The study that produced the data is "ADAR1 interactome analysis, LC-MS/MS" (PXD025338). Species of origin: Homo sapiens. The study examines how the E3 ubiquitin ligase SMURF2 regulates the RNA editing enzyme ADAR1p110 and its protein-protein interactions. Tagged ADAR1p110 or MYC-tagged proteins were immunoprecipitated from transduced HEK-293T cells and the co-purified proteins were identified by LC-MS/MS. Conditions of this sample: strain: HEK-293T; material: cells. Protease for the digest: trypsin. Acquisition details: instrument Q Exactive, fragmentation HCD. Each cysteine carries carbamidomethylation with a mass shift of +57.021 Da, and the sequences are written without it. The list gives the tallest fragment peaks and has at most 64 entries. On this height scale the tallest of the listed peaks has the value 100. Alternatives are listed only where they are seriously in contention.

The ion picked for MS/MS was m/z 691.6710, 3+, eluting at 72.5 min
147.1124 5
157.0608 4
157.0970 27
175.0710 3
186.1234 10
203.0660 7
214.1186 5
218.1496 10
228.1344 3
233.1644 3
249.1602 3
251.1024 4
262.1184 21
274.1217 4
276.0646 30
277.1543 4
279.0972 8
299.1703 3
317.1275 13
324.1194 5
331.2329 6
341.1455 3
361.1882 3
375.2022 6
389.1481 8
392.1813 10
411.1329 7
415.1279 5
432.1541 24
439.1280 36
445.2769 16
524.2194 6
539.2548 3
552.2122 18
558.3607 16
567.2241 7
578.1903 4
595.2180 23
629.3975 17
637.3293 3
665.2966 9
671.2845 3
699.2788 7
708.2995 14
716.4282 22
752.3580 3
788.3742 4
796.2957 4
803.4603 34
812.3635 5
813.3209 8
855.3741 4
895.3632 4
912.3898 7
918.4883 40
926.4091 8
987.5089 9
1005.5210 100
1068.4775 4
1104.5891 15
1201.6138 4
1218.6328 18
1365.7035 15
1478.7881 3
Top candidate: [Carbamyl]-ICDYLFNVSDSSALNLAK (0.80); anything else (0.20)
Assignments:
147.1124 5 y1
157.0608 4 internal SS-H2O
157.0970 27 b1
175.0710 3 internal SS
186.1234 10 internal NV-CO
203.0660 7 internal SD
214.1186 5 internal NV
218.1496 10 y2
228.1344 3 internal LN
233.1644 3 ?
249.1602 3 internal YL-CO
251.1024 4 internal DY-CO
262.1184 21 internal FN
274.1217 4 ?
276.0646 30 internal CD
277.1543 4 internal YL
279.0972 8 internal DY
299.1703 3 internal ALN
317.1275 13 b2
324.1194 5 ?
331.2329 6 y3
341.1455 3 ?
361.1882 3 internal FNV
375.2022 6 internal LFN
389.1481 8 ?
392.1813 10 internal DYL
411.1329 7 ?
415.1279 5 ?
432.1541 24 b3
439.1280 36 internal CDY
445.2769 16 y4
524.2194 6 ?
539.2548 3 ?
552.2122 18 internal CDYL
558.3607 16 y5
567.2241 7 a4
578.1903 4 ?
595.2180 23 b4
629.3975 17 y6
637.3293 3 ?
665.2966 9 ?
671.2845 3 ?
699.2788 7 ?
708.2995 14 b5
716.4282 22 y7
752.3580 3 ?
788.3742 4 ?
796.2957 4 ?
803.4603 34 y8
812.3635 5 ?
813.3209 8 ?
855.3741 4 b6
895.3632 4 ?
912.3898 7 ?
918.4883 40 y9
926.4091 8 ?
987.5089 9 y10-H2O
1005.5210 100 y10
1068.4775 4 b8
1104.5891 15 y11
1201.6138 4 y12-NH3
1218.6328 18 y12
1365.7035 15 y13
1478.7881 3 y14